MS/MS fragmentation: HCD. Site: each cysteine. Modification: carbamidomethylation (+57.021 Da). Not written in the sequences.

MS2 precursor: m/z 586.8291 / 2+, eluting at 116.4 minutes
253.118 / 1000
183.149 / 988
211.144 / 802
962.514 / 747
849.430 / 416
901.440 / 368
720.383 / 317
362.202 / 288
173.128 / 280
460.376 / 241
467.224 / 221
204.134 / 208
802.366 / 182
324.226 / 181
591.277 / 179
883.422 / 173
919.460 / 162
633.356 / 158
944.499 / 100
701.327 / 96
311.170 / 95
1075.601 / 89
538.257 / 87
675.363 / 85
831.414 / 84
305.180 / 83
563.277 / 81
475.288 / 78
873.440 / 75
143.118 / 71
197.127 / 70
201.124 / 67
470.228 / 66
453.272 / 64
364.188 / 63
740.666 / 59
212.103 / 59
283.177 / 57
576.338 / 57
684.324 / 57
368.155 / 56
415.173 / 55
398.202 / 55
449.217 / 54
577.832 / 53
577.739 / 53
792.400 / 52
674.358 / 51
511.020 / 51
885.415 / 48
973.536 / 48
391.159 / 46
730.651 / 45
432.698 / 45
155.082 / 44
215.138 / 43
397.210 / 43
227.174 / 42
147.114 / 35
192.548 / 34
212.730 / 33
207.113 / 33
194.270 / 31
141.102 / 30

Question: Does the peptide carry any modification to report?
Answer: No, none to report.

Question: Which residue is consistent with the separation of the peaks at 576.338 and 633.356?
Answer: Gap of 57.018 observed, consistent with residue mass 57.021 for glycine (G).

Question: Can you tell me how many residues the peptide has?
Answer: Peptide length = 12 residues.

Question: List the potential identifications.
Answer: PLLESGTLGTKG (prob. 99%)

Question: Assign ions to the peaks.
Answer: 183.149: a2, 197.127: int. TL-18, 204.134: y2, 211.144: b2, 215.138: int. TL, 227.174: int. LL, 305.180: y3, 324.226: b3, 362.202: y4, 453.272: b4, 475.288: y5, 576.338: y6, 577.832: prec-18^2+, 633.356: y7, 720.383: y8, 831.414: y9-18, 849.430: y9, 944.499: y10-18, 962.514: y10, 1075.601: y11